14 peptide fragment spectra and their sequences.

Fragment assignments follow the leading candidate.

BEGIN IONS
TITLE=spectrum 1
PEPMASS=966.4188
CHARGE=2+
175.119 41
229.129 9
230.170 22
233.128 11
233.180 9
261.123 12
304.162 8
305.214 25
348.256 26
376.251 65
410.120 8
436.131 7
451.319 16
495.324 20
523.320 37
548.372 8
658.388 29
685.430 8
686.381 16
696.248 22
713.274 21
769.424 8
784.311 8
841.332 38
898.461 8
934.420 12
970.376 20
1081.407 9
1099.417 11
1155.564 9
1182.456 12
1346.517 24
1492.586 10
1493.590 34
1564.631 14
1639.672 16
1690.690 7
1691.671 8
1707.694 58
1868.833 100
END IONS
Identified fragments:
b1	376.251
y1	175.119
y7	841.332
b2	523.320
a3	658.388
a1	348.256
whole tag	305.214
y5-NH3	696.248
y5	713.274
y8	970.376
a2	495.324
b3	686.381
y10-CH4SO	1182.456
internal PY	261.123
p-CH4SO++	934.420
internal PY-CO	233.128
y9	1099.417
y12-CH4SO	1492.586
b8-CH4SO	1155.564
y9-H2O	1081.407
internal PYC[+45.9877]	410.120
y2	304.162
b4-CH4SO	769.424
b5-CH4SO	898.461
y6	784.311
y3-NH3	436.131
Proposed sequence: [+304.2071]-AFYM[+15.9949]EEGAPYC[+45.9877]ER - highly likely, 90%

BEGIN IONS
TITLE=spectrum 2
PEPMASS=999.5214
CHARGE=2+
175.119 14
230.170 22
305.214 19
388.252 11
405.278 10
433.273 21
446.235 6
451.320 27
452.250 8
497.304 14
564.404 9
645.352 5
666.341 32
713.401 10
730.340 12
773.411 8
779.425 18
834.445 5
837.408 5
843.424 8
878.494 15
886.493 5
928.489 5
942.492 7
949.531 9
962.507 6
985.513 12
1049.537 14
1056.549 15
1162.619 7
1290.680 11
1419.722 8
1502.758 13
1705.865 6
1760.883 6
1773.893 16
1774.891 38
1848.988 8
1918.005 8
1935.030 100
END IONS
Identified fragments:
b3-CH4SO	666.341
y1	451.320
whole tag	305.214
b4-CH4SO	779.425
b5-CH4SO	878.494
y7	1056.549
b3	730.340
y6	985.513
y3	713.401
b6-CH4SO	949.531
y2	564.404
b4	843.424
b1	452.250
b5	942.492
y5	928.489
Proposed sequence: [+304.2071]-M[+15.9949]YDLVAGSQC[+45.9877]LK[+304.2071] - highly likely, 90%

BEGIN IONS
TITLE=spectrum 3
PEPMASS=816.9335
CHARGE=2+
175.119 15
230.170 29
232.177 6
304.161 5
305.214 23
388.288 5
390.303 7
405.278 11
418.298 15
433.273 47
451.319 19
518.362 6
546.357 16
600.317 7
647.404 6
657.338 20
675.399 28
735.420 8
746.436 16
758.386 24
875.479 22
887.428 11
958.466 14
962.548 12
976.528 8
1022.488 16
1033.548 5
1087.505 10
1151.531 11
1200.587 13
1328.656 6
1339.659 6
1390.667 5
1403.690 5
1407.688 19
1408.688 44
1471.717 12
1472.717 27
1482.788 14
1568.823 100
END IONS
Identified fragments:
b1	433.273
b3	675.399
y4	758.386
whole tag	305.214
b5	875.479
y3	657.338
y1	451.319
b2	546.357
b4	746.436
y6	958.466
y8	1200.587
y5	887.428
a1	405.278
y7	1087.505
b6	976.528
y2	600.317
a3	647.404
a2	518.362
b7	1033.548
Proposed sequence: [+304.2071]-QLEAETGC[+45.9877]K[+304.2071] - highly likely, 90%

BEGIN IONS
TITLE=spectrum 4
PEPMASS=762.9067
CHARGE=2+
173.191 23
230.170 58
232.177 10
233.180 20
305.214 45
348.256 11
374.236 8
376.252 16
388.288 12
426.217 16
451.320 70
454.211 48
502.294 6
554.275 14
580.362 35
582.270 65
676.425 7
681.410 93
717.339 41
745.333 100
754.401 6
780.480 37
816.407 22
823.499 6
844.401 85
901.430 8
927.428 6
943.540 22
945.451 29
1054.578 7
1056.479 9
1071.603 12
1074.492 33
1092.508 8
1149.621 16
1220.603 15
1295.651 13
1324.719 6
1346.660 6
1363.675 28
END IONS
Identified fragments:
b3	745.333
y3	681.410
b4	844.401
y1	451.320
b2	582.270
b1	454.211
whole tag	305.214
a3	717.339
y4	780.480
y2	580.362
b6	1074.492
b5	945.451
a4	816.407
y5	943.540
a1	426.217
a2	554.275
y6	1071.603
b6-H2O	1056.479
y6-NH3	1054.578
Proposed sequence: [+304.2071]-C[+45.9877]QYVTEK[+304.2071] - highly likely, 90%

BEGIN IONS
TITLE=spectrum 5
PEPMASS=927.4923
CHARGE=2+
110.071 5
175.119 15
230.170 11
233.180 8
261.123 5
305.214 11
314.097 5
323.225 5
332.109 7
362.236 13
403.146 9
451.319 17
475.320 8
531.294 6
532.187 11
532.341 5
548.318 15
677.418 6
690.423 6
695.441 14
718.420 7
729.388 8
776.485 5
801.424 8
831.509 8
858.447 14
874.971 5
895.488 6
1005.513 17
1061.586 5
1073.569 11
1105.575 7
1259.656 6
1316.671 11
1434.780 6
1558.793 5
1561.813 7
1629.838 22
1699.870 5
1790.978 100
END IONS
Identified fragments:
y1	175.119
b1	362.236
whole tag	305.214
y7-CH4SO	729.388
b2	475.320
b5	831.509
b4	718.420
a4	690.423
p-CH4SO++	895.488
b7	1061.586
b3	532.341
Proposed sequence: (tmtpro)-GIGWLTEGSVEVM(ox)R - highly likely, 90%

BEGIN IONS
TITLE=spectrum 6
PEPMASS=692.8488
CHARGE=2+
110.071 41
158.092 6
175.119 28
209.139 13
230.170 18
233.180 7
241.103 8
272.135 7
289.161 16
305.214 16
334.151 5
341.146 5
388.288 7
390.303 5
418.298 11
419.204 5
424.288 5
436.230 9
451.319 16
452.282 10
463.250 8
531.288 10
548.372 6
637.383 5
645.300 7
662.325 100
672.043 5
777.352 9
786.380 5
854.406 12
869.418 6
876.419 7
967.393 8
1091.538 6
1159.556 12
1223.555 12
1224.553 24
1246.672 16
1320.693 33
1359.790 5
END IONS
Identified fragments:
y1	175.119
whole tag	305.214
y2	289.161
b5	854.406
b1	418.298
y4	531.288
y8	967.393
y2-NH3	272.135
y1-NH3	158.092
a1	390.303
Proposed sequence: [+304.2071]-IC[+45.9877]ASEIENR - highly likely, 90%

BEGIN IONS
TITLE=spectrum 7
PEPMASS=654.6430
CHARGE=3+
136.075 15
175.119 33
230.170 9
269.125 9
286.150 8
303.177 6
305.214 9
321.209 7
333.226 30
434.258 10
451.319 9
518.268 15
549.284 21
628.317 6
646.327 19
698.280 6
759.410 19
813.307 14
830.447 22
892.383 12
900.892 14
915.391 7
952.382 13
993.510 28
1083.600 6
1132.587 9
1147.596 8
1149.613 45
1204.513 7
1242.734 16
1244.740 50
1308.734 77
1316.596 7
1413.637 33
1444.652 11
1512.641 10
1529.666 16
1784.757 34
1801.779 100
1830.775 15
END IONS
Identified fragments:
y9	1149.613
y1	175.119
y11	1413.637
y8	993.510
y7	830.447
b2	549.284
y6	759.410
y5	646.327
Y immonium	136.075
y4	518.268
b4	813.307
b5-NH3	952.382
b9	1444.652
b1	434.258
whole tag	305.214
y9-NH3	1132.587
y2-NH3	286.150
b8	1316.596
b3	698.280
y5-H2O	628.317
y2	303.177
Proposed sequence: [+304.2071]-EDC[+45.9877]DRYALQSQQR - highly likely, 90%

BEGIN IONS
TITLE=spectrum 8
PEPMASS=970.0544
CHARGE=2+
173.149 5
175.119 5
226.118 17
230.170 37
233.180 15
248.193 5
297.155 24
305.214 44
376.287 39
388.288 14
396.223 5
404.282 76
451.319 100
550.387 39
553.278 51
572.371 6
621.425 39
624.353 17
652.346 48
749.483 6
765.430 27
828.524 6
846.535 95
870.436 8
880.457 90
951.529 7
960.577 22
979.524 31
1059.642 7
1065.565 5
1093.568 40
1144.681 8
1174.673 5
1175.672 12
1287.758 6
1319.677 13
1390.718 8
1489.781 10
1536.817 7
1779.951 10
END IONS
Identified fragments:
y1	451.319
y5	846.535
b5	880.457
b1	404.282
b2	553.278
b3	652.346
whole tag	305.214
b7	1093.568
y3	621.425
y2	550.387
a1	376.287
b6	979.524
b4	765.430
internal PQA	297.155
y6	960.577
a3	624.353
internal PQ	226.118
a6	951.529
y7	1059.642
y9	1287.758
y4	749.483
internal PQAV	396.223
y8	1174.673
Proposed sequence: [+304.2071]-VC[+45.9877]VLDVNPQAVK[+304.2071] - highly likely, 90%

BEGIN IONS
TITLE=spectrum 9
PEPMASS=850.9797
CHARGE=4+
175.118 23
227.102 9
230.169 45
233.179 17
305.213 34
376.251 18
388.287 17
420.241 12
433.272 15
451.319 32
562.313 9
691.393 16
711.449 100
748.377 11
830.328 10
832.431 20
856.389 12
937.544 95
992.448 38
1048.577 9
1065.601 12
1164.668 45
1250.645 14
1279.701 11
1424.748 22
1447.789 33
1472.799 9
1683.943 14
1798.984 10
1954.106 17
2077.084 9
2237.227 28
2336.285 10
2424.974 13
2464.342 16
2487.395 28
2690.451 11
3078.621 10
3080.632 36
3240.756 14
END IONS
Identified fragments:
y7	711.449
y9	937.544
y11	1164.668
b6	992.448
whole tag	305.213
y14	1447.789
b12	2237.227
y1	175.118
b7	1424.748
b9	1954.106
b14	2464.342
b1	433.272
y10	1065.601
b16	2690.451
b4	748.377
y12	1279.701
b13	2336.285
y10-NH3	1048.577
internal PE	227.102
b2	562.313
Proposed sequence: (tmtpro)-QEGEEDK(tmtpro)PK(tmtpro)PADVQPEPGVAVLR - almost certain, 99%

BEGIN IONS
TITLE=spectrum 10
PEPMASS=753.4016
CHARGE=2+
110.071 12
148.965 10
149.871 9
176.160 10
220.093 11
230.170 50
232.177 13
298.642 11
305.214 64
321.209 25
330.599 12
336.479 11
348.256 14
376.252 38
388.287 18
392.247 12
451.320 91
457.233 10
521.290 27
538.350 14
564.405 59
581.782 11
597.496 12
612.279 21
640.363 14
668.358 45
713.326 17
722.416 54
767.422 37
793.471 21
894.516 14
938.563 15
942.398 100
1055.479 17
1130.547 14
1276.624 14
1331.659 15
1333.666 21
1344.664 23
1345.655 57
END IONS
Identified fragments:
b6	942.398
y1	451.320
whole tag	305.214
y2	564.405
b1	376.252
y4	793.471
b3	612.279
b7	1055.479
b4	713.326
y5	894.516
y7	1130.547
a1	348.256
Proposed sequence: [+304.2071]-AC[+45.9877]STNDLK[+304.2071] - highly likely, 90%

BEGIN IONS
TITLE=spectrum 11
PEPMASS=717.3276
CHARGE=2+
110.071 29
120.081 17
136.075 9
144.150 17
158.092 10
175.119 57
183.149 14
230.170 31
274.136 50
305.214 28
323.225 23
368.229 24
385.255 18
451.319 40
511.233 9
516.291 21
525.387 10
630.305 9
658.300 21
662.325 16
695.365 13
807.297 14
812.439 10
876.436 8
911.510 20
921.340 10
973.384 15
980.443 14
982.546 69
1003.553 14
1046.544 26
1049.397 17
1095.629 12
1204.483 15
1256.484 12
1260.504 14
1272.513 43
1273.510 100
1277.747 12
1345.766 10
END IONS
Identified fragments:
y1	175.119
whole tag	305.214
y3-NH3	368.229
b3	658.300
y3	385.255
b6	1049.397
F immonium	120.081
b4	807.297
y8	980.443
b5	921.340
y1-NH3	158.092
b2	511.233
a3	630.305
Proposed sequence: [+304.2071]-C[+45.9877]GFC[+45.9877]NQPIR - highly likely, 90%

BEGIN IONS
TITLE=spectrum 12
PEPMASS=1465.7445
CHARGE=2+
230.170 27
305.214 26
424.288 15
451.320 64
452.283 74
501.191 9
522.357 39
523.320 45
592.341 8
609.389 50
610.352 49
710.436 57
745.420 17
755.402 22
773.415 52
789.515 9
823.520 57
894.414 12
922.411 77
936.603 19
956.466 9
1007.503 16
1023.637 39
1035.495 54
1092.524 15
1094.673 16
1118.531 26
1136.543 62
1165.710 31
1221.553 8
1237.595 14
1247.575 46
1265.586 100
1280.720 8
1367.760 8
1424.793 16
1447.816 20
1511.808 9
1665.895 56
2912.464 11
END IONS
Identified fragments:
b8	1265.586
b5	922.411
b1	452.283
y1	451.320
b7	1136.543
y4	710.436
y5	823.520
y15	1665.895
b6	1035.495
b4	773.415
y3	609.389
b3	610.352
b8-H2O	1247.575
b2	523.320
y7	1023.637
y2	522.357
y9	1165.710
whole tag	305.214
b7-H2O	1118.531
b4-H2O	755.402
y6	936.603
a4	745.420
a6	1007.503
y8	1094.673
y12	1424.793
a1	424.288
a8	1237.595
a5	894.414
internal PGSGSD	501.191
b3-H2O	592.341
y11	1367.760
Proposed sequence: [+304.2071]-FASYC[+45.9877]LTEPGSGSDAASLLTSAK[+304.2071] - highly likely, 90%

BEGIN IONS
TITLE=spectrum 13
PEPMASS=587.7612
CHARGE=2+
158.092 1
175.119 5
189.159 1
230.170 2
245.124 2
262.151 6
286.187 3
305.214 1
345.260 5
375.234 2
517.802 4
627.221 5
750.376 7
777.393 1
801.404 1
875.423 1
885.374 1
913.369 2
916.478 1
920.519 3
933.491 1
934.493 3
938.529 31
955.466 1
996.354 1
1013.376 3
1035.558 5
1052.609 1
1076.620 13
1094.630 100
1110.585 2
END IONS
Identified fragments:
y2	262.151
y1	175.119
y5	627.221
b5	913.369
y2-NH3	245.124
y1-NH3	158.092
whole tag	305.214
a5	885.374
Proposed sequence: [+304.2071]-QDC[+45.9877]SESR - highly likely, 90%

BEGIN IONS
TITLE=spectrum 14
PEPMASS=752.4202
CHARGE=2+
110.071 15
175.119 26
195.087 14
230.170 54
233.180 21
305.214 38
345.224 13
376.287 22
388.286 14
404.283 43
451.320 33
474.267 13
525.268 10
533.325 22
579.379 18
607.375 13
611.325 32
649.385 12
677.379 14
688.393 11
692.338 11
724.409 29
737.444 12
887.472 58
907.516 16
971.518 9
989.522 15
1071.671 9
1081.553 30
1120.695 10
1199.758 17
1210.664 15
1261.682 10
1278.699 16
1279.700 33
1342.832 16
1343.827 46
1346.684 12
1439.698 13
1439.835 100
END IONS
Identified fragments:
b1	404.283
whole tag	305.214
y1	451.320
b2	533.325
a1	376.287
y2	579.379
y6-CH4SO	907.516
b7-CH4SO	989.522
b4	677.379
a4	649.385
y6	971.518
Proposed sequence: (tmtpro)-VEGSM(ox)TQK(tmtpro) - almost certain, 99%

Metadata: Species of origin: Mus musculus. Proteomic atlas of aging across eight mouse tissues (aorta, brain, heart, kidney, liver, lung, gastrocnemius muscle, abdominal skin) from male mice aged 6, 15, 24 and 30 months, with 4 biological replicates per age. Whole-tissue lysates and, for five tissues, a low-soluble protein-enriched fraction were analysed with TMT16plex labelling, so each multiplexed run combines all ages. The proteins were cleaved with trypsin. The instrument used was Orbitrap Fusion Lumos.